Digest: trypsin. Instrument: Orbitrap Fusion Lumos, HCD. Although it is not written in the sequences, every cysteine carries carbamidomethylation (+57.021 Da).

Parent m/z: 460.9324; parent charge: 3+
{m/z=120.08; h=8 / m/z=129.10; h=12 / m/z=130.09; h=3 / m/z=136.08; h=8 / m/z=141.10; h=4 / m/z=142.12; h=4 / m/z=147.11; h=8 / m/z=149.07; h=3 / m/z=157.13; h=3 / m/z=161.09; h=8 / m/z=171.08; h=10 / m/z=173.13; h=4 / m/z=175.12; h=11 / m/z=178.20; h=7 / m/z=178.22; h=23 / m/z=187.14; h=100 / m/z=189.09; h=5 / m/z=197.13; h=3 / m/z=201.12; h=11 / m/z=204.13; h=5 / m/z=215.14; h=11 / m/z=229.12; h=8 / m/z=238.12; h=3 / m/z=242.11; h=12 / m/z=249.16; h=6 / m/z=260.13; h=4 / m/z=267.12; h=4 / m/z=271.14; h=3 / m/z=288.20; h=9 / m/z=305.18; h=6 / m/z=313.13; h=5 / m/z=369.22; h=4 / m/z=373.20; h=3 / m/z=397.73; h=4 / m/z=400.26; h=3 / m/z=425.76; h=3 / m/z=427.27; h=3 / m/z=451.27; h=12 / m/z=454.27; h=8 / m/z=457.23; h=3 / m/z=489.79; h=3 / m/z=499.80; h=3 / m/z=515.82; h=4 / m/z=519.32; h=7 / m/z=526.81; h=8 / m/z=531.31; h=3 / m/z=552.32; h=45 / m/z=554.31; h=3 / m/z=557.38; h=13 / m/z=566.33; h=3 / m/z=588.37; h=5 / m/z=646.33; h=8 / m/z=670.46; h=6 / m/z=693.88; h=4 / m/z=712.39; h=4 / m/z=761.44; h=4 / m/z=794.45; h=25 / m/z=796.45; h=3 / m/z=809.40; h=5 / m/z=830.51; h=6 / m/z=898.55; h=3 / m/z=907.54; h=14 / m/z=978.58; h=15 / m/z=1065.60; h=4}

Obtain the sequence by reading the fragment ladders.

With m/z 460.9324 and charge 3+, the precursor has a neutral mass of 1379.775 Da.

Stepping through the y ions from the C-terminus, beginning from water plus a proton (19.018):
y1 175.12: +156.10 = R
y2 288.20: +113.08 = L/I
y3 451.27: +163.07 = Y
y4 552.32: +101.05 = T
y(n) 794.45: +242.13 = a gap that could be E + L/I, or K + N
y(n) 907.54: +113.09 = L/I
y(n) 978.58: +71.04 = A
y(n) 1065.60: +87.02 = S
End of the y ladder to MH+: 315.18 = a gap (residues unknown)

The steps fix <315.18>SAL<242.13>TYLR, where a mass stands for residues that they leave open. Read L as L or I.

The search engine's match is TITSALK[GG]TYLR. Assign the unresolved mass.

The gap of 315.18 is TIT, calculated 315.179.
The gap of 242.13 is K[GG], calculated 242.138.
Whole peptide: calculated 1379.777 Da, measured 1379.775.

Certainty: 99%
Fragment annotation: 175.12 (y1) | 288.20 (y2) | 451.27 (y3) | 552.32 (y4) | 794.45 (y5) | 397.73 (y5++) | 907.54 (y6) | 454.27 (y6++) | 978.58 (y7) | 489.79 (y7++) | 1065.60 (y8) | 215.14 (b2) | 197.13 (b2-H2O) | 187.14 (a2) | 161.09 (internal TS-CO) | 171.08 (internal TS-H2O) | 189.09 (internal TS) | 242.11 (internal TSA-H2O) | 260.13 (internal TSA) | 427.27 (internal ALK[GG]) | 136.08 (immonium Y)